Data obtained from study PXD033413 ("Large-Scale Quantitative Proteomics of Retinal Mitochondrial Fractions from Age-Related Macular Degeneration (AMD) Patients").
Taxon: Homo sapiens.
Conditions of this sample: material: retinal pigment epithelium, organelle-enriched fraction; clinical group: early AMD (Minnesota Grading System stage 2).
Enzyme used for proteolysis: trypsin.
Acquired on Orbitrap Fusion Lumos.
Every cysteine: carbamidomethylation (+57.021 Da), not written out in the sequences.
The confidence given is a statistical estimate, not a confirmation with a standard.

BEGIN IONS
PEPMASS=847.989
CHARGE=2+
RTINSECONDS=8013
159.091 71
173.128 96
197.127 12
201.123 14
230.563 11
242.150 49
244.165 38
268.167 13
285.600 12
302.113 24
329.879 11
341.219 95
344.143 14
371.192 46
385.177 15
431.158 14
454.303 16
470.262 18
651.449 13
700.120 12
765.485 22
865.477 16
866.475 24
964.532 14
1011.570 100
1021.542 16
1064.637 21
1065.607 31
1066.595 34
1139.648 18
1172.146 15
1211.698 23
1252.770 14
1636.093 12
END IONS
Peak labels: 244.165 (y2 +PK), 341.219 (y3 +P), 454.303 (y4 +I), 765.485 (y7 +PTI), 1064.637 (y10 +GLE), 1211.698 (y11 +F), 242.150 (b2 +LQ), 371.192 (b3 +E)
Proposed peptide: LQELFGLEPTIIPPK
Estimated confidence: almost certain
Molecular formula: C81H131N17O22; Theoretical neutral mass: 1693.9655 Da; Share of listed intensity explained: 32%; Bonds covered: 8 of 14; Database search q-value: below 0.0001; From protein: Bridge-like lipid transfer protein family member 1 (BLTP1, Q2LD37); Observed mass: 1693.963 Da; Residues whose order the peaks leave open: L1-Q2, G6-E8, P9-I11, P14-K15